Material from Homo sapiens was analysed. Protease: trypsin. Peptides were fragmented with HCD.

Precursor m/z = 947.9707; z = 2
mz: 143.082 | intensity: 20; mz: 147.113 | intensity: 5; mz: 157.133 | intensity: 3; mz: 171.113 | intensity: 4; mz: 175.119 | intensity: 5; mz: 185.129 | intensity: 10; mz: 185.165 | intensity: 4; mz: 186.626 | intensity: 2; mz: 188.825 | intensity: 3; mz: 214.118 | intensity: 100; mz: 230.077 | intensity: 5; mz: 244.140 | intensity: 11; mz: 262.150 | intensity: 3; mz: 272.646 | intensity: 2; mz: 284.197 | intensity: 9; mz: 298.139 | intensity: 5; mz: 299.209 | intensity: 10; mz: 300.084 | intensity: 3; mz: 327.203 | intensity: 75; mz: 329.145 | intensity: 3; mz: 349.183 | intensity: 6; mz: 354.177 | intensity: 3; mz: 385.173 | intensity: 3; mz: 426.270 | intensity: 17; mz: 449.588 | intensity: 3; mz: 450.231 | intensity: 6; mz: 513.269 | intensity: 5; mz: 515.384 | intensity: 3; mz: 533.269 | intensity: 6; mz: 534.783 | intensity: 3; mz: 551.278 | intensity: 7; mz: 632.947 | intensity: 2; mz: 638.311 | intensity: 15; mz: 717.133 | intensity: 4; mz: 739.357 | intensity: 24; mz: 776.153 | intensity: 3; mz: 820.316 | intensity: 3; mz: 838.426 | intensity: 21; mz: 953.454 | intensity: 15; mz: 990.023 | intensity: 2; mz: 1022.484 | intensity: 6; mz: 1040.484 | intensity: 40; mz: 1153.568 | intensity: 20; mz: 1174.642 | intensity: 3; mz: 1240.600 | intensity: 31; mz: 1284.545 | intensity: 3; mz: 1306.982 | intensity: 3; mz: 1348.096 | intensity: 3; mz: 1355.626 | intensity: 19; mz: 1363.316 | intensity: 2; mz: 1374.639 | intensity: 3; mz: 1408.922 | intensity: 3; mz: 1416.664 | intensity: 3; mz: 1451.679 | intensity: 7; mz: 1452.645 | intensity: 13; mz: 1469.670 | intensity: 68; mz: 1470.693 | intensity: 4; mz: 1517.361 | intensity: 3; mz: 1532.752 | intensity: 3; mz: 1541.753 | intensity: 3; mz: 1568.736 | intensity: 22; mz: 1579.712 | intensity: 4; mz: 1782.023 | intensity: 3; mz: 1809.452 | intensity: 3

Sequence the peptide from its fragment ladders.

A neutral mass of 1893.927 Da follows from the precursor at m/z 947.9707 with charge 2+.

Start at 19.018 (water plus a proton) and follow the y series from the C-terminus:
y1 175.119: +156.101 = R
y2 262.150: +87.031 = S
y3 349.183: +87.033 = S
y4 450.231: +101.048 = T
y5 551.278: +101.047 = T
y6 638.311: +87.033 = S
y7 739.357: +101.046 = T
y8 838.426: +99.069 = V
y9 953.454: +115.028 = D
y10 1040.484: +87.030 = S
y11 1153.568: +113.084 = L/I
y12 1240.600: +87.032 = S
y13 1355.626: +115.026 = D
y14 1469.670: +114.044 = N
y15 1568.736: +99.066 = V
Step from the last y ion to MH+: 326.20 = residues not identified by this step

Take a proton (1.007) as the start and read the b series from the N-terminus:
b ion 143.082: +142.075 = possibly A + A
b ion 214.118: +71.036 = A
b ion 327.203: +113.085 = L/I
b ion 426.270: +99.067 = V

Reading, N- to C-terminus: (142.075 Da)ALVNDSLSDVTSTTSSR (unresolved stretches are given as masses). Mass does not tell L from I, so L stands for either.

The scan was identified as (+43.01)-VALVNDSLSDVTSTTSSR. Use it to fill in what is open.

142.075: (+43.01)-V, 142.074 by calculation
Whole peptide: calculated 1893.928 Da, measured 1893.927.

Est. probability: 0.99
Fragment annotation: 175.119 y(1) | 262.150 y(2) | 349.183 y(3) | 450.231 y(4) | 551.278 y(5) | 638.311 y(6) | 739.357 y(7) | 838.426 y(8) | 953.454 y(9) | 1040.484 y(10) | 1153.568 y(11) | 1240.600 y(12) | 1355.626 y(13) | 1469.670 y(14) | 1568.736 y(15) | 143.082 b(1) | 214.118 b(2) | 327.203 b(3) | 426.270 b(4) | 244.140 y(2)-18 | 533.269 y(5)-18 | 1452.645 y(14)-17 | 299.209 a(3) | 157.133 int. AL-28 | 185.129 int. AL | 230.077 int. ND | 284.197 int. ALV | 329.145 int. VND